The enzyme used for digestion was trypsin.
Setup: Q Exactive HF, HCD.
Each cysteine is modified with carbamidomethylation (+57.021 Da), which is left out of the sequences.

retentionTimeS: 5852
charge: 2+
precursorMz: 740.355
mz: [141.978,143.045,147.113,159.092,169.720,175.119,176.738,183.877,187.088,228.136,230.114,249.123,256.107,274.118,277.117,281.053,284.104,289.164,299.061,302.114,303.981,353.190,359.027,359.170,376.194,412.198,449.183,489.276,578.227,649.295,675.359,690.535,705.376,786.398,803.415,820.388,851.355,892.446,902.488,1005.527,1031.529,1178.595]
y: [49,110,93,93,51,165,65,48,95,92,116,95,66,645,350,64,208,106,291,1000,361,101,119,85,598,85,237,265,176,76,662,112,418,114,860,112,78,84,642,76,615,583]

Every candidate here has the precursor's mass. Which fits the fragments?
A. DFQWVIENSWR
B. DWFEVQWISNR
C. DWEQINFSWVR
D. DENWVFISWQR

DWFEVQWISNR, candidate B. Matches among the b and y ions: 1 for A, 12 for B, 3 for C and 1 for D.

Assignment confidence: very high, 99%
Interpreted peaks: immonium W = 159.092; y1 = 175.119; VQ internal = 228.136; FE-28 internal = 249.123; a2 = 274.118; FE internal = 277.117; b2-18 = 284.104; y2 = 289.164; b2 = 302.114; y3-17 = 359.170; y3 = 376.194; b3 = 449.183; y4 = 489.276; b4 = 578.227; y5 = 675.359; y6-17 = 786.398; y6 = 803.415; y7 = 902.488; y8 = 1031.529; y9 = 1178.595